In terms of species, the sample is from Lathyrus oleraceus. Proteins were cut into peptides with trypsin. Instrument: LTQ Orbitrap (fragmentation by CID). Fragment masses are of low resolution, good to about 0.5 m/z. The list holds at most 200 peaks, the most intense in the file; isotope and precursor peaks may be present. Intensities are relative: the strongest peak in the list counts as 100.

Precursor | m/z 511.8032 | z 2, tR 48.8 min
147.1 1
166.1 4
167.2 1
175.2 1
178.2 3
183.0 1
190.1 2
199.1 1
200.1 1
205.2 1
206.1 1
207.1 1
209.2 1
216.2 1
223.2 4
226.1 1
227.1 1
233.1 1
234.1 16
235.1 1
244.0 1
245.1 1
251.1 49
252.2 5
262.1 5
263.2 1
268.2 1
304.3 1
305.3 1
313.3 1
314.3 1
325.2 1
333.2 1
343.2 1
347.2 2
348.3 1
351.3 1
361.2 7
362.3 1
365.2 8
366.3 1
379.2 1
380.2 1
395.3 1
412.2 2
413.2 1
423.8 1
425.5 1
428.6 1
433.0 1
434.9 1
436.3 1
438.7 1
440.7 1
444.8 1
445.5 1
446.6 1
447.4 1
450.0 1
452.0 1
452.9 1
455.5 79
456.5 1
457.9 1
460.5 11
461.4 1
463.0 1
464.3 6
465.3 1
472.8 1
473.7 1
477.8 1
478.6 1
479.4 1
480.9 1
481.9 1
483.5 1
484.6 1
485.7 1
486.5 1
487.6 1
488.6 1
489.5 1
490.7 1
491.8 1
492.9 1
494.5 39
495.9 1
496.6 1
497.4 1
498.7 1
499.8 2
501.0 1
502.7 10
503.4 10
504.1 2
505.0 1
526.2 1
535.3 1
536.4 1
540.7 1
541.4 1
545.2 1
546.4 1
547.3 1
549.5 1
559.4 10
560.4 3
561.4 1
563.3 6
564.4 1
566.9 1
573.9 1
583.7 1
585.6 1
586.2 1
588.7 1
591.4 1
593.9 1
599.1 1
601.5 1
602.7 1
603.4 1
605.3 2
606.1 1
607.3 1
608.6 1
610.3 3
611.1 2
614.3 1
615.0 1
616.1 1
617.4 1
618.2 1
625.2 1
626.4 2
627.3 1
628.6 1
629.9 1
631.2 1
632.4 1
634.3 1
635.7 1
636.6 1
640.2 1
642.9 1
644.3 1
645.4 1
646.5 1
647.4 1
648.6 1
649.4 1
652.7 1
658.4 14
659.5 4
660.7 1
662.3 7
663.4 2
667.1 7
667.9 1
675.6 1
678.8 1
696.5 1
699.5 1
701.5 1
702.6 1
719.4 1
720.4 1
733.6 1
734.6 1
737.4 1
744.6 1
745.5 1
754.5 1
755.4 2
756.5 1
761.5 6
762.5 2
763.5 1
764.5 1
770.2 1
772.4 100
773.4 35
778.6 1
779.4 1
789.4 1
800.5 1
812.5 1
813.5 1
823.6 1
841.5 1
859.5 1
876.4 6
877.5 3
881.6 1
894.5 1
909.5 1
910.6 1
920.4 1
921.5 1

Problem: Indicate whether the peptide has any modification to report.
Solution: No, none.

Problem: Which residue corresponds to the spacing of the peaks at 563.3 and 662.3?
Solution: Measured gap 99.0 versus residue mass 99.1: a match to valine (V).

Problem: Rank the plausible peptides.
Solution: IHNVVVVDK (confidence 0.99)

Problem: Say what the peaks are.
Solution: 772.4 y7, 455.5 y8 2+, 251.1 b2, 773.4 y7 iso1, 234.1 b2-NH3, 658.4 y6, 559.4 y5, 502.7 parent-H2O 2+, 365.2 b3, 662.3 b6, 361.2 y3, 464.3 b4, 761.5 b7, 876.4 b8, 563.3 b5, 262.1 y2, 223.2 a2, 659.5 y6 iso1, 560.4 y5 iso1, 877.5 b8 iso1, 755.4 y7-NH3, 762.5 b7 iso1, 663.4 b6 iso1, 465.3 b4 iso1, 564.4 b5 iso1, 366.3 b3 iso1, 756.5 y7-NH3 iso1, 362.3 y3 iso1

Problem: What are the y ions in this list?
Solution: y2, y3, y5, y6, y7 and y8.

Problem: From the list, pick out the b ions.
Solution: b2, b3, b4, b5, b6, b7 and b8.